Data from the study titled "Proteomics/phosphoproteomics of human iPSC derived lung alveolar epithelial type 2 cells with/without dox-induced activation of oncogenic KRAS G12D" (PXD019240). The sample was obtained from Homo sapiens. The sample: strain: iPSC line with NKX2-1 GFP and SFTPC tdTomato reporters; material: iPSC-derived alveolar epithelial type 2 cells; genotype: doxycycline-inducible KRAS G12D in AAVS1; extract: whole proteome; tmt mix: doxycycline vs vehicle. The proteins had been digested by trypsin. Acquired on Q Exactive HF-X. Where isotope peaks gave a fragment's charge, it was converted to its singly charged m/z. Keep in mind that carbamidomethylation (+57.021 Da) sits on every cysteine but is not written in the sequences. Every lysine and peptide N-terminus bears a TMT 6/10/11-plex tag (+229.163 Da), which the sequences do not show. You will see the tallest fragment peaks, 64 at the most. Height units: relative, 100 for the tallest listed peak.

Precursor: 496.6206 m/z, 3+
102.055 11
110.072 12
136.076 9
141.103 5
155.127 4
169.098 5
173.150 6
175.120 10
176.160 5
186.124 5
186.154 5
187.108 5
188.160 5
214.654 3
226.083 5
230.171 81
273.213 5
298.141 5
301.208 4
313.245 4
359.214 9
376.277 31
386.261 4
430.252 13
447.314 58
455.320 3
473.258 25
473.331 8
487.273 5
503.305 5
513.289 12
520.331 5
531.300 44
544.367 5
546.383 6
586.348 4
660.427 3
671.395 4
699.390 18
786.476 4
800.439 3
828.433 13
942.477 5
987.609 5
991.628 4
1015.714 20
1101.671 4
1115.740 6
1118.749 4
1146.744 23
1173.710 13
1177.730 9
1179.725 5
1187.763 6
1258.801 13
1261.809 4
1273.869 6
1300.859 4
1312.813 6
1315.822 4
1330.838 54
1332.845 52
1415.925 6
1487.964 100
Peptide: EATPAENVAK (0.99)
Molecular formula: C59[13C]8H112N14[15N]2O21
Theoretical neutral mass: 1486.8397 Da
Matched intensity: 39%
Bond coverage: 8 of 9
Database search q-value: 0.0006
Taxon: Homo sapiens
Neutral mass: 1486.840 Da
Stretches of unproven order: P4-A5
Ions assigned:
- y1, 376.277
- y2, 447.314
- y3, 546.383
- y4, 660.427
- b1, 359.214
- b2, 430.252
- b3, 531.300
- b5, 699.390
- b6, 828.433
- b7, 942.477
- b3-H2O, 513.289
- a3, 503.305
- a5, 671.395
- a6, 800.439
- internal PAE, 298.141
- imm E, 102.055
- cleaved tag, 230.171